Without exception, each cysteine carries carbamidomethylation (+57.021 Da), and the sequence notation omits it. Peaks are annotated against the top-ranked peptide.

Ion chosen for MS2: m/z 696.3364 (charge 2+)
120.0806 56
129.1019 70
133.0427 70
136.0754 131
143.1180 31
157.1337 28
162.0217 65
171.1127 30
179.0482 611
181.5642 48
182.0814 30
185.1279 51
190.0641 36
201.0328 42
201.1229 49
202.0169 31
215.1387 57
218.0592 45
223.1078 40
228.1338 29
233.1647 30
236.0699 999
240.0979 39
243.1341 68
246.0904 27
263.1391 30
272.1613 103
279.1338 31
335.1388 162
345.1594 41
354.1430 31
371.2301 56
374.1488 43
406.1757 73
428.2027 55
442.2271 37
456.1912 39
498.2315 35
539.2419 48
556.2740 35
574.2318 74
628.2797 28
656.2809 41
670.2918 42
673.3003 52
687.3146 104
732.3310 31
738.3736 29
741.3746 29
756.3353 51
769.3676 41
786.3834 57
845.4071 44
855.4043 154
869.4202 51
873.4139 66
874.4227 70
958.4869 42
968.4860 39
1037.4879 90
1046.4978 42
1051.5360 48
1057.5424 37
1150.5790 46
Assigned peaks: 179.0482 = y(1), 236.0699 = y(2), 335.1388 = y(3), 406.1757 = y(4), 185.1279 = b(2), 442.2271 = b(4), 556.2740 = b(5), 687.3146 = b(6), 786.3834 = b(7), 873.4139 = b(8), 1057.5424 = b(10), 218.0592 = y(2)-H2O, 539.2419 = b(5)-NH3, 670.2918 = b(6)-NH3, 855.4043 = b(8)-H2O, 968.4860 = b(9)-H2O, 157.1337 = a(2), 143.1180 = int. AV-CO, 171.1127 = int. AV, 201.1229 = int. SI, 228.1338 = int. AVG, 246.0904 = int. NM, 272.1613 = int. SIA, 345.1594 = int. NMV, 371.2301 = int. VSIA, 374.1488 = int. QNM, 133.0427 = immonium C(cam), 874.4227 = b(8) M+1
Possible peptides: {"IAEQNMVSIAVGC": "99%"}
Modifications: only the fixed ones | Monoisotopic mass: 1390.6585 Da | Precursor mass error: -0.2 ppm | Share of listed intensity explained: 65% | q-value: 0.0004 | Protein's organism: Homo sapiens | Neutral mass: 1390.658 Da | Termini: one end was not made by the enzyme | Order not shown by the fragments: I1-A2, E3-Q4

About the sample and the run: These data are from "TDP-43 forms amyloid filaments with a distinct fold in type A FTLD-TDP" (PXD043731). Species sampled: Homo sapiens. Proteins were digested with chymotrypsin. Fragment spectra were generated by HCD and measured on Orbitrap Eclipse.